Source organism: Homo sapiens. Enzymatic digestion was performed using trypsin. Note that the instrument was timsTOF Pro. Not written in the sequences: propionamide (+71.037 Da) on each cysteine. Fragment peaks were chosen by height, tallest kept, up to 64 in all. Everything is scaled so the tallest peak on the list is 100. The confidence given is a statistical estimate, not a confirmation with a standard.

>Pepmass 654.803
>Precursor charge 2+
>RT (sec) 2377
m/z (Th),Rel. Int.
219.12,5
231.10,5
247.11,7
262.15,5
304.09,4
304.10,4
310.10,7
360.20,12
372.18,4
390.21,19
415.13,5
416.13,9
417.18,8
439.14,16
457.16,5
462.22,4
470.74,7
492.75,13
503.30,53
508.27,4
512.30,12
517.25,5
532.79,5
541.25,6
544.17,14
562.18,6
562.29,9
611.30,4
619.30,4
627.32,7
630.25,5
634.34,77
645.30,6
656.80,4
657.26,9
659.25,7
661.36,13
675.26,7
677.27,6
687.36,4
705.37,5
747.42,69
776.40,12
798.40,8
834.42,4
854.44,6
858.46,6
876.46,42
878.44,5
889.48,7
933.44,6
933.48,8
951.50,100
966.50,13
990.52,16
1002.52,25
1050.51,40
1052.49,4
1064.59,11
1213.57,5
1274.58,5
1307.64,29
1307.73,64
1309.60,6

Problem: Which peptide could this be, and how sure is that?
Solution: EECELMLQSR [99%]

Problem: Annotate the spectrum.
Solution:
  231.10 a2
  262.15 y2
  304.09 internal EC
  390.21 y3
  415.13 b3-H2O
  417.18 internal CEL
  503.30 y4
  517.25 y8-NH3++
  544.17 b4-H2O
  562.18 b4
  634.34 y5
  657.26 b5-H2O
  675.26 b5
  747.42 y6
  858.46 y7-H2O
  876.46 y7
  1050.51 y8

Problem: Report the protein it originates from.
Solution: Centrosomal protein of 170 kDa protein B (CEP170B, Q9Y4F5), residues 28 to 37.